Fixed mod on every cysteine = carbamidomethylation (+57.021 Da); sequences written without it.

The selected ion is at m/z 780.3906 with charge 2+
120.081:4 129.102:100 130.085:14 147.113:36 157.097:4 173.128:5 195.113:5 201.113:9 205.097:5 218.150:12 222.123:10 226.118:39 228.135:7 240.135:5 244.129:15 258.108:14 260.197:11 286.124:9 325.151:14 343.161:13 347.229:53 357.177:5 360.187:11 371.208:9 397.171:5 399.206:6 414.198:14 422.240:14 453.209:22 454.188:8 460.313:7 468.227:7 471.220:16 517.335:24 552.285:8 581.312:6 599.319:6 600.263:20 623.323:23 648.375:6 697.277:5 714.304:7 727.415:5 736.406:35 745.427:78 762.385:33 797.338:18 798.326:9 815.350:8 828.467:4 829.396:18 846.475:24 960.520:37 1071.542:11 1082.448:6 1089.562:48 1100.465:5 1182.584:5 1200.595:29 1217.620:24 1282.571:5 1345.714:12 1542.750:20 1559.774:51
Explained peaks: 147.113 (y1); 260.197 (y2); 347.229 (y3); 460.313 (y4); 517.335 (y5); 648.375 (y6); 745.427 (y7); 846.475 (y8); 960.520 (y9); 1089.562 (y10); 1217.620 (y11); 1345.714 (y12); 343.161 (b3); 471.220 (b4); 600.263 (b5); 714.304 (b6); 815.350 (b7); 1100.465 (b10); 129.102 (y1-H2O); 130.085 (y1-NH3); 727.415 (y7-H2O); 828.467 (y8-H2O); 1071.542 (y10-H2O); 1200.595 (y11-NH3); 325.151 (b3-H2O); 453.209 (b4-H2O); 697.277 (b6-NH3); 797.338 (b7-H2O); 798.326 (b7-NH3); 1082.448 (b10-H2O); 1282.571 (b12-H2O); 1559.774 (precursor); 244.129 (DK internal); 258.108 (QE internal); 286.124 (PMG internal); 399.206 (PMGI internal); 599.319 (PMGISL internal)
Sequence: (+42.01)-GDKQENTPMGISLK
P(correct): 99%
Close rivals: n/a
Modified residues: acetylation on the N-terminus | Chemical formula: C65H110N18O24S | Calculated mass: 1558.7661 Da | Bond coverage: 12 of 13 | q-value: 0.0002 | From protein: Uncharacterized protein (LOC112282460, A9TM36) | Location: 2-15 | Precursor neutral mass: 1558.767 Da

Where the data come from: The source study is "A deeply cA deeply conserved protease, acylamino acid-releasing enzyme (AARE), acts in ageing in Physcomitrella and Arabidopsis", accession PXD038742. Sample details: organism: Physcomitrella patens. Protease used: trypsin. Mass spectrometer: Q Exactive.